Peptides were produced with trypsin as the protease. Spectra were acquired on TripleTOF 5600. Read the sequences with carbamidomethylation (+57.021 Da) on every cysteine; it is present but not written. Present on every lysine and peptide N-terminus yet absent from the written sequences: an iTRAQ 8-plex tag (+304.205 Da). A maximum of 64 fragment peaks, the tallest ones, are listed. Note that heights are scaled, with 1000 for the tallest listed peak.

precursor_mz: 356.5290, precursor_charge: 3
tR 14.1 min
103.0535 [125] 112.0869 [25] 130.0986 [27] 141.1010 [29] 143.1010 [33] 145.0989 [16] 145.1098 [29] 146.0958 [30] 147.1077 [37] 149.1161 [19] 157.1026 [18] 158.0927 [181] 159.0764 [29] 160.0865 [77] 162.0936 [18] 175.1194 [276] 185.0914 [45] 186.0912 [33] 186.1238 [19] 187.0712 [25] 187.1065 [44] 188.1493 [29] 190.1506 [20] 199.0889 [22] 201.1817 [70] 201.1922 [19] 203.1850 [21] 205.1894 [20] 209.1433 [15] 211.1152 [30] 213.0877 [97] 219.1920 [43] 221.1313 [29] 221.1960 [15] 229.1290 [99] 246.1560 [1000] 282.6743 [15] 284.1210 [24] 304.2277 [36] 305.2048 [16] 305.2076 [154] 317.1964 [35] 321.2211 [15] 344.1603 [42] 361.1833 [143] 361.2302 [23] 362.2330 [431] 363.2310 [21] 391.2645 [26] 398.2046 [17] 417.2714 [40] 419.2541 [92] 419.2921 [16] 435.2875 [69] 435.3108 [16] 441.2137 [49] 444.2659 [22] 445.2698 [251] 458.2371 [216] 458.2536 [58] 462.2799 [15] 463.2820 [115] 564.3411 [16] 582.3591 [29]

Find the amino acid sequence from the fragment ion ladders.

Given a precursor m/z of 356.5290 and a charge of 3+, the neutral mass equals 1066.565 Da.

Start at 19.018 (water plus a proton) and follow the y series from the C-terminus:
y1 175.1194: +156.1016 = R
y2 246.1560: +71.0366 = A
y3 361.1833: +115.0273 = D
y4 458.2371: +97.0538 = P
The last y ion falls 609.34 short of MH+, which corresponds to an unassigned stretch

b ladder, read from the N-terminal end, beginning with a proton (1.007):
b1 362.2330: +361.2257 = G with the terminal +304.21
b2 463.2820: +101.0490 = T

The complement of y 458.2371 lies 147.06 from b 463.2820: F

It matches GTFPDAR, which is 1066.571 Da by calculation.

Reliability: confident
Assigned peaks: immonium R-17 112.0869, y1-17 158.0927, internal DA-28 159.0764, y1 175.1194, internal PD-28 185.0914, internal DA 187.0712, internal PD 213.0877, y2-17 229.1290, y2 246.1560, y3-17 344.1603, y3 361.1833, b1 362.2330, a2 435.2875, y4-17 441.2137, b2-18 445.2698, y4 458.2371, b2 463.2820, a3 582.3591